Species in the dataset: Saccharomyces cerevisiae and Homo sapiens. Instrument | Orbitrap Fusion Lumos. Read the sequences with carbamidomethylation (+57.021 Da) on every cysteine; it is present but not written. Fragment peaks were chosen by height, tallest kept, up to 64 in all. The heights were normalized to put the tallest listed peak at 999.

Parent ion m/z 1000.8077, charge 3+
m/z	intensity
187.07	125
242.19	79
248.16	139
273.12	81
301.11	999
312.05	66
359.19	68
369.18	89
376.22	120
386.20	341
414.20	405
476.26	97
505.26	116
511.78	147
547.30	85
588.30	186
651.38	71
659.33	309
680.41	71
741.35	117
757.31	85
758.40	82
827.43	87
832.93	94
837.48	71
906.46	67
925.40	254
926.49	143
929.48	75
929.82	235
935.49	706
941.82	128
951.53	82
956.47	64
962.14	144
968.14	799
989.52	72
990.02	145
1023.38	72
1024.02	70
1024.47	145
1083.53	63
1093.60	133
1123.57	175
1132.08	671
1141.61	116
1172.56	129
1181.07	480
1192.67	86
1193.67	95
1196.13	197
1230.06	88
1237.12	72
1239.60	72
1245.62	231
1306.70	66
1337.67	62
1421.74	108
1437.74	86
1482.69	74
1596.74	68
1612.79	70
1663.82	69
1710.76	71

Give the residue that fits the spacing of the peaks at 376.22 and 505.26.
The match is glutamate (E): gap 129.04, residue mass 129.04.

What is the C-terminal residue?
Lysine (K).

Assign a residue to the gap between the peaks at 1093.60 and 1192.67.
The spacing comes out at 99.07. That corresponds to valine (V), residue mass 99.07.

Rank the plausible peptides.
{"DANIKPVVNAAVNDNQSKVS(ph)VAT(ph)EQTK": "99%"}

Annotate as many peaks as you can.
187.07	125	b2
242.19	79	int IK
248.16	139	y2
273.12	81	a3
301.11	999	b3
312.05	66	n/a
359.19	68	y3-NH3
369.18	89	n/a
376.22	120	y3
386.20	341	a4
414.20	405	b4
476.26	97	b9²⁺
505.26	116	y4
511.78	147	b10²⁺
547.30	85	b11²⁺
588.30	186	y5-H3PO4
651.38	71	n/a
659.33	309	y6-H3PO4
680.41	71	n/a
741.35	117	y13-H3PO4²⁺
757.31	85	y6
758.40	82	y7-H3PO4
827.43	87	n/a
832.93	94	n/a
837.48	71	b8
906.46	67	n/a
925.40	254	y8-H3PO4
926.49	143	n/a
929.48	75	n/a
929.82	235	n/a
935.49	706	n/a
941.82	128	n/a
951.53	82	b9
956.47	64	n/a
962.14	144	n/a
968.14	799	p-H3PO4³⁺
989.52	72	b19²⁺
990.02	145	b19²⁺ 13C
1023.38	72	y8
1024.02	70	b20-H3PO4²⁺
1024.47	145	y9-H3PO4
1083.53	63	n/a
1093.60	133	b11
1123.57	175	n/a
1132.08	671	n/a
1141.61	116	n/a
1172.56	129	n/a
1181.07	480	y22-H3PO4²⁺
1192.67	86	b12
1193.67	95	b12 13C
1196.13	197	n/a
1230.06	88	y22²⁺
1237.12	72	n/a
1239.60	72	y11-H3PO4
1245.62	231	n/a
1306.70	66	b13
1337.67	62	n/a
1421.74	108	b14
1437.74	86	n/a
1482.69	74	n/a
1596.74	68	n/a
1612.79	70	n/a
1663.82	69	b16
1710.76	71	y15-H3PO4

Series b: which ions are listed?
b2, b3, b4, b8, b9, b10, b11, b12, b13, b14, b16 and b19.

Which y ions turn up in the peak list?
y2, y3, y4, y6, y8 and y22.

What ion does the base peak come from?
The peak at m/z 301.11 is assigned to b3, which represents the first 3 residues (DAN), charge 1+.

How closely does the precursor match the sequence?
We calculate m/z 1000.8074, so the error is +0.3 ppm.